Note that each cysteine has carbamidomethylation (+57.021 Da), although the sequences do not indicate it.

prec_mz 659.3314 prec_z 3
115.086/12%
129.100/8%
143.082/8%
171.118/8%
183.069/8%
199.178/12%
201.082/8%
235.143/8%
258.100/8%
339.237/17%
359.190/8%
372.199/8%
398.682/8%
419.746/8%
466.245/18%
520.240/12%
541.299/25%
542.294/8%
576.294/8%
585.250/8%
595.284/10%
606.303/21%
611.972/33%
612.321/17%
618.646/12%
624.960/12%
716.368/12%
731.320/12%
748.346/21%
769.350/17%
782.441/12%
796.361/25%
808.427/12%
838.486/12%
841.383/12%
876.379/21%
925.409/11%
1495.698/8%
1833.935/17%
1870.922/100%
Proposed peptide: AAPLKPGFPTAENSEYQR (confidence 90%)
PTMs: none
Molecular formula: C88H134N24O28
Calculated monoisotopic mass: 1974.9799 Da
Precursor error: -3.8 ppm
Bonds covered: 7 of 17
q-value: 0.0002
Observed mass: 1974.972 Da
Order not shown by the fragments: P3-K5, P6-F8, P9-A11, N13-S14, Y16-R18
Matched peaks: [(115.086, "a(2)"), (143.082, "b(2)"), (398.682, "y(6)^2"), (466.245, "y(3)"), (595.284, "y(4)"), (748.346, "y(13)^2"), (782.441, "b(8)"), (796.361, "y(6)"), (925.409, "y(7)"), (1495.698, "y(13)"), (1833.935, "y(16)")]

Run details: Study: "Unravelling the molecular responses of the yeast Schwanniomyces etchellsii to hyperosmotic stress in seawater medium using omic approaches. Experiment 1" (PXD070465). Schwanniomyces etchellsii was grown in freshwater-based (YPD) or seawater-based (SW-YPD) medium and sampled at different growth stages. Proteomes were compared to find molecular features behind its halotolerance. Experimental condition: organism: Schwanniomyces etchellsii; strain: CECT 11406; material: yeast cells. Protease: trypsin. Run on TripleTOF 6600+.